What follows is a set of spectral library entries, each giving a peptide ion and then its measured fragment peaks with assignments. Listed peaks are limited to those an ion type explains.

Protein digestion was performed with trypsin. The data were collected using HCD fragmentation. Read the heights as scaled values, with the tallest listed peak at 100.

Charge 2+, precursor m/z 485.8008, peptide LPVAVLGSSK
661.387		100 [y7]
760.452		55 [y8]
429.257		48 [y9++]
169.134		44 [internal PV-CO]
185.165		36 [internal VL-CO]
197.128		27 [internal PV]
590.349		27 [y6]
491.283		27 [y5]
378.198		23 [y4]
211.144		19 [b2]
857.507		18 [y9]
183.149		15 [a2]
268.165		13 [internal PVA]
147.112		13 [y1]
171.112		12 [internal VA]
213.159		12 [internal VL]
234.144		10 [y2]
321.177		9 [y3]
270.181		7 [internal VAV]
ID confidence: 0.99